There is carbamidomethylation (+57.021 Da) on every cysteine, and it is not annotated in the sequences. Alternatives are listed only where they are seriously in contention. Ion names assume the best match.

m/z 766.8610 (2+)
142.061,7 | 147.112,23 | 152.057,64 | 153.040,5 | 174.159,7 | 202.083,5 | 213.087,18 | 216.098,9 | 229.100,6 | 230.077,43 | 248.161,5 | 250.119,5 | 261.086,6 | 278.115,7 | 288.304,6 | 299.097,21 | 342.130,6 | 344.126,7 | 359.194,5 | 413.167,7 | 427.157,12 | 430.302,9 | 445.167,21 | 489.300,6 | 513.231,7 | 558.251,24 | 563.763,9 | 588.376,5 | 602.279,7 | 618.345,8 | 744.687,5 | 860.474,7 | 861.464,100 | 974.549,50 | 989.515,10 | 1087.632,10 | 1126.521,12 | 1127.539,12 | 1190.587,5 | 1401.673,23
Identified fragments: y1 +K 147.112, y2 +T 248.161, y4 +LQ 489.300, y5 +E 618.345, y7 +LE 860.474, y8 +E 989.515, y12 1401.673, b2 +MP 229.100, b3 +D 344.126, y3-NH3 359.194
Assignment: MPDEAELEELQTK (0.99)
Calculated mass: 1531.7076 Da; Error: -0.1 ppm; Share of listed intensity explained: 16%; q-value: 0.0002; Precursor neutral mass: 1531.707 Da

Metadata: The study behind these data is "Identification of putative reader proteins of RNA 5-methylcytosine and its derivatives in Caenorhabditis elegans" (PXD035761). The sample analysed here came from Caenorhabditis elegans. Recorded for this sample: material: whole worm lysate, RNA bait pulldown; time: gravid adult; medium: NGM plates with E. coli HB101. Cleaved with trypsin. The mass spectrometer was Q Exactive. The peak lists were processed by MaxQuant, which moves fragments of known charge to their 1+ m/z.